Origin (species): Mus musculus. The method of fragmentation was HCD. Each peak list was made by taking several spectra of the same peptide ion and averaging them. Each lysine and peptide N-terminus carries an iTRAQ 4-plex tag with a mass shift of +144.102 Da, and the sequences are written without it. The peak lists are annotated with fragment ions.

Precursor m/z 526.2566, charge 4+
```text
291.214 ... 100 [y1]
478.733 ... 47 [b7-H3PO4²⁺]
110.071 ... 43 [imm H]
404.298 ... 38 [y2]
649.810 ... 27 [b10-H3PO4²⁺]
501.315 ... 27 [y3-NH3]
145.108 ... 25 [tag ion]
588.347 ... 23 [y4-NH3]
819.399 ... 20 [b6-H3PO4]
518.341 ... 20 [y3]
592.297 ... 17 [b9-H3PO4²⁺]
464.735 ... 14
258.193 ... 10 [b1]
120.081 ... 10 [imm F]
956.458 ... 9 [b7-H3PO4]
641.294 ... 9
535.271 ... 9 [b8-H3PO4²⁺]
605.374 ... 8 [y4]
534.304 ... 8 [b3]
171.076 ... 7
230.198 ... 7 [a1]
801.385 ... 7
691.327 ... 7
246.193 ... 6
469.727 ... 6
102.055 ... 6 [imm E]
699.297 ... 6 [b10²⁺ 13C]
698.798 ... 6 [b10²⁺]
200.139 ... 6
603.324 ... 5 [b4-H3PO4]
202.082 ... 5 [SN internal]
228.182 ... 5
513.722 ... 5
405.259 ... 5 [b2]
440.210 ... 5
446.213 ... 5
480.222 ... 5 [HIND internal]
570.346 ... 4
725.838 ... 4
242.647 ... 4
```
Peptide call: LFES[Phospho]SEHINDTSNLK
Confidence: 60%
Could also be: LFESS[Phospho]EHINDTSNLK, probability 35%
The site of the modification is ambiguous.
Protein's organism: Mus musculus